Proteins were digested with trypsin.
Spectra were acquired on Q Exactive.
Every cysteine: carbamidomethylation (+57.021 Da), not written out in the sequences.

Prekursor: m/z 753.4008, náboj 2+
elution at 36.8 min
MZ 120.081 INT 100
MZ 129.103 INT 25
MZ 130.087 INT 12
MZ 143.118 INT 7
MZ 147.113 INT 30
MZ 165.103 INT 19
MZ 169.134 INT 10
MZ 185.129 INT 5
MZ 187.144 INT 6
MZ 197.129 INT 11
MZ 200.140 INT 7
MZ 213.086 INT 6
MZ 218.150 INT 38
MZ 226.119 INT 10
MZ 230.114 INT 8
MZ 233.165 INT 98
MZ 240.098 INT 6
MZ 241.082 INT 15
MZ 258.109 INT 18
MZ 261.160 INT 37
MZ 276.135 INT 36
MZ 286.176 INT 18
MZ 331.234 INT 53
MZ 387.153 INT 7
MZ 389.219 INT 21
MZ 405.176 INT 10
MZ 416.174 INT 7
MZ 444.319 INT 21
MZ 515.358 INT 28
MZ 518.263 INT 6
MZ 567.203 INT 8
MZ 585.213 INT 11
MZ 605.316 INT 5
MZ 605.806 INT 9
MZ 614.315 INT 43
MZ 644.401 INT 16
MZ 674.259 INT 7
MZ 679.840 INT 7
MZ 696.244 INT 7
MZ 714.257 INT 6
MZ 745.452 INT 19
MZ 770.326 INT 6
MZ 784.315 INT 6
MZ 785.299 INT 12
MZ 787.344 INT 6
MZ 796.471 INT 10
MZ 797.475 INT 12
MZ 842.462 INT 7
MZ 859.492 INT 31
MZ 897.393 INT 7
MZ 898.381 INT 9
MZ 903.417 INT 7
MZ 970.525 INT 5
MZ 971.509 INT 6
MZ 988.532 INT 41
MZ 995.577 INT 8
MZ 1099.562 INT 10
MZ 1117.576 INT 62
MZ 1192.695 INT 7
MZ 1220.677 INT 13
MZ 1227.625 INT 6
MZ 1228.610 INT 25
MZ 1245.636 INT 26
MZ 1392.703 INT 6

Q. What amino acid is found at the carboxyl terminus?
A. K (lysine).

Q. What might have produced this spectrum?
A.
#1 IFQEENTEAILAK, very strong, 99%

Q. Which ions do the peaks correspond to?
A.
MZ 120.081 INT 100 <immonium F>
MZ 129.103 INT 25 <y1-H2O>
MZ 130.087 INT 12 <y1-NH3>
MZ 143.118 INT 7 <unknown>
MZ 147.113 INT 30 <y1>
MZ 165.103 INT 19 <unknown>
MZ 169.134 INT 10 <unknown>
MZ 185.129 INT 5 <AI internal>
MZ 187.144 INT 6 <unknown>
MZ 197.129 INT 11 <unknown>
MZ 200.140 INT 7 <y2-H2O>
MZ 213.086 INT 6 <unknown>
MZ 218.150 INT 38 <y2>
MZ 226.119 INT 10 <unknown>
MZ 230.114 INT 8 <QE-CO internal>
MZ 233.165 INT 98 <a2>
MZ 240.098 INT 6 <QE-H2O internal>
MZ 241.082 INT 15 <unknown>
MZ 258.109 INT 18 <QE internal>
MZ 261.160 INT 37 <b2>
MZ 276.135 INT 36 <FQ internal>
MZ 286.176 INT 18 <unknown>
MZ 331.234 INT 53 <y3>
MZ 387.153 INT 7 <QEE internal>
MZ 389.219 INT 21 <b3>
MZ 405.176 INT 10 <FQE internal>
MZ 416.174 INT 7 <unknown>
MZ 444.319 INT 21 <y4>
MZ 515.358 INT 28 <y5>
MZ 518.263 INT 6 <b4>
MZ 567.203 INT 8 <unknown>
MZ 585.213 INT 11 <unknown>
MZ 605.316 INT 5 <unknown>
MZ 605.806 INT 9 <unknown>
MZ 614.315 INT 43 <y11-H2O^2>
MZ 644.401 INT 16 <y6>
MZ 674.259 INT 7 <unknown>
MZ 679.840 INT 7 <unknown>
MZ 696.244 INT 7 <unknown>
MZ 714.257 INT 6 <unknown>
MZ 745.452 INT 19 <y7>
MZ 770.326 INT 6 <unknown>
MZ 784.315 INT 6 <unknown>
MZ 785.299 INT 12 <unknown>
MZ 787.344 INT 6 <unknown>
MZ 796.471 INT 10 <unknown>
MZ 797.475 INT 12 <unknown>
MZ 842.462 INT 7 <y8-NH3>
MZ 859.492 INT 31 <y8>
MZ 897.393 INT 7 <unknown>
MZ 898.381 INT 9 <unknown>
MZ 903.417 INT 7 <unknown>
MZ 970.525 INT 5 <y9-H2O>
MZ 971.509 INT 6 <y9-NH3>
MZ 988.532 INT 41 <y9>
MZ 995.577 INT 8 <unknown>
MZ 1099.562 INT 10 <y10-H2O>
MZ 1117.576 INT 62 <y10>
MZ 1192.695 INT 7 <unknown>
MZ 1220.677 INT 13 <unknown>
MZ 1227.625 INT 6 <y11-H2O>
MZ 1228.610 INT 25 <y11-NH3>
MZ 1245.636 INT 26 <y11>
MZ 1392.703 INT 6 <y12>

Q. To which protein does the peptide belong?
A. Type VI secretion system tip protein VgrG (tssI, A0AAX2RLU1, Burkholderia cepacia), residues 124 to 136.

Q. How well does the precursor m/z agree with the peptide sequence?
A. By calculation the m/z is 753.3959, which means an error of +6.5 ppm.

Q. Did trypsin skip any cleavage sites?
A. Missed sites: 0.